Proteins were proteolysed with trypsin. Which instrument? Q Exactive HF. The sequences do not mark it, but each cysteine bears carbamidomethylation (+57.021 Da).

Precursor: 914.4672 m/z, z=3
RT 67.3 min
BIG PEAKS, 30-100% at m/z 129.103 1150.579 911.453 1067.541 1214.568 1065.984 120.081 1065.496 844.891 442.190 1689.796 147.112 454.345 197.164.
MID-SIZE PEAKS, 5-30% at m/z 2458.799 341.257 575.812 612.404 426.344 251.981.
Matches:
1) KVIISAPSADAPMFVM[Oxidation]GVNEEKYTK (prob. 0.90)
Chemical formula: C122H197N29O38S2; Monoisotopic mass: 2740.3816 Da; Mass error: -0.7 ppm; Intensity explained: 77%; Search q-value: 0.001; From protein: Glyceraldehyde-3-phosphate dehydrogenase (GAPDH, A0A4Y5WRP7); Position in protein: 68-92; Order not fixed by the main ion series: K1-I3, S5-A6, P7-A11, P12-V15, G17-V18, N19-T24
Assignments: {"Imm-F": 120.081, "y1-H2O": 129.103, "y1": 147.112, "b3": 341.257, "a4": 426.344, "internal PSADA": 442.190, "b4": 454.345, "b6": 612.404, "y14++": 844.891, "y7": 911.453, "y19++": 1065.496, "y9": 1067.541, "y10-CH4SO": 1150.579, "y10": 1214.568}